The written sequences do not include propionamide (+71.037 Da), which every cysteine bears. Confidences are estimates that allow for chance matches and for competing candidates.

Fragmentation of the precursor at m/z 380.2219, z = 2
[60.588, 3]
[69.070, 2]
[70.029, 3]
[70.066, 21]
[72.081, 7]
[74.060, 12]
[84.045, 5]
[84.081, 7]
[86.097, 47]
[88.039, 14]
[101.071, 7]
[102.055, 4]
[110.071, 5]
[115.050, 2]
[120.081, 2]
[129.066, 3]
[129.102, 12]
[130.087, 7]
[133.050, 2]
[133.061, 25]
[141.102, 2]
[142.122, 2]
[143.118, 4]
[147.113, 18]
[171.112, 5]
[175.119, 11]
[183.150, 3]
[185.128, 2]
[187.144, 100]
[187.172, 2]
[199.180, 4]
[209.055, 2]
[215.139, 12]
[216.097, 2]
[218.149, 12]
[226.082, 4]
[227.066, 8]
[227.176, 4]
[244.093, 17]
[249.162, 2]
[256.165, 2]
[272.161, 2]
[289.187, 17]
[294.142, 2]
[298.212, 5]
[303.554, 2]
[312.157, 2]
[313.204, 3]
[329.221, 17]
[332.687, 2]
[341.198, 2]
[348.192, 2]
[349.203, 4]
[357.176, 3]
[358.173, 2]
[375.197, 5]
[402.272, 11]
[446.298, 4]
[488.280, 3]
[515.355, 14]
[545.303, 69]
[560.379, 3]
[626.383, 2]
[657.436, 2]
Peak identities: imm(Q-NH3) = 84.045; imm(K-NH3) = 84.081; imm(L/I) = 86.097; a1+ = 88.039; imm(Q) = 101.071; y1-H2O+ = 129.102; y1-NH3+ = 130.087; y1+ = 147.113; a2+ = 216.097; y2+ = 218.149; b2-H2O+ = 226.082; b2-NH3+ = 227.066; b2+ = 244.093; internal LAA = 256.165; y3-NH3+ = 272.161; y3+ = 289.187; internal LLA = 298.212; b3+ = 357.176; y4+ = 402.272; y5+ = 515.355; y6-NH3+ = 626.383
Proposed sequence: DQLLAAK as its M+1 isotope, favoured; alternatively TIGLAER, outside chance
The fragments do not clearly separate these candidates.
Neutral mass: 758.429 Da (M+1 peak)

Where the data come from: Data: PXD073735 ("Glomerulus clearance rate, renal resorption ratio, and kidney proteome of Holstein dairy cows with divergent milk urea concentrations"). Organism: Bos taurus. The sample: strain: German Holstein; material: kidney cortex and medulla; medium: total mixed ration, 15% crude protein. Peptides were produced with trypsin as the protease. The measurements were made on Q Exactive HF.